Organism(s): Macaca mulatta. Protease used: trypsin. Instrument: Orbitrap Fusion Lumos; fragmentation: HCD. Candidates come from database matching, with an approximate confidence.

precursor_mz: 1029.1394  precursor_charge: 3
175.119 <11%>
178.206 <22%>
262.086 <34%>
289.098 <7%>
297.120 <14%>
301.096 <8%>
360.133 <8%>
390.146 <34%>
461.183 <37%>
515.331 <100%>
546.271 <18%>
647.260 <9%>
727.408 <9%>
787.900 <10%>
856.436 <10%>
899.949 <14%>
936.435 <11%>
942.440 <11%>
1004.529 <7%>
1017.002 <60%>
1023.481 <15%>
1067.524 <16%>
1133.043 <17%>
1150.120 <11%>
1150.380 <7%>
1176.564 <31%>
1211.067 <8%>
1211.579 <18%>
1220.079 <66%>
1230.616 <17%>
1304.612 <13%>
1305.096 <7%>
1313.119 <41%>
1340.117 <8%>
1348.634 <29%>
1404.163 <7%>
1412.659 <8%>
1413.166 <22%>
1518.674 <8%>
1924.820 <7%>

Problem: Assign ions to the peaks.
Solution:
m/z 175.119: y1 +R
m/z 515.331: y5
m/z 727.408: y7 +PN[Deamidated]
m/z 1004.529: y9 +NY
m/z 1230.616: y11 +PE
m/z 787.900: y14 2+ +SRT
m/z 856.436: y15 2+ +H
m/z 899.949: y16 2+ +S
m/z 1017.002: y18 2+ +PH
m/z 1067.524: y19 2+ +T
m/z 1133.043: y20 2+ +M
m/z 1176.564: y21 2+ +S
m/z 1220.079: y22 2+ +S
m/z 1313.119: y23 2+ +W
m/z 1348.634: y24 2+ +A
m/z 1412.659: y25 2+ +Q
m/z 262.086: b2 +TC[Carbamidomethyl]
m/z 390.146: b3 +Q
m/z 461.183: b4 +A
m/z 647.260: b5 +W
m/z 1211.067: y22-H2O 2+
m/z 1211.579: y22-NH3 2+
m/z 1304.612: y23-NH3 2+
m/z 1340.117: y24-NH3 2+
m/z 1404.163: y25-NH3 2+
m/z 289.098: internal-C[Carbamidomethyl]Q
m/z 360.133: internal-C[Carbamidomethyl]QA
m/z 1413.166: y25 2+ iso1

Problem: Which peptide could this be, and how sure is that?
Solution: TC[Carbamidomethyl]QAWSSMTPHSHSRTPENYPN[Deamidated]GGLIR
Confidence: confident, 99%
Next best: nothing close

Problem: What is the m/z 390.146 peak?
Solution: That's b3 at m/z 390.146, in other words the first 3 residues (TCQ), charge 1+.

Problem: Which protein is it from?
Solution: Apolipoprotein(a) (LPA, P14417), residues 70 to 96 (not unique: other genes encoding it, 1).

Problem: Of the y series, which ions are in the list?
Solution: y1, y5, y7, y9, y11, y14, y15, y16, y18, y19, y20, y21, y22, y23, y24 and y25.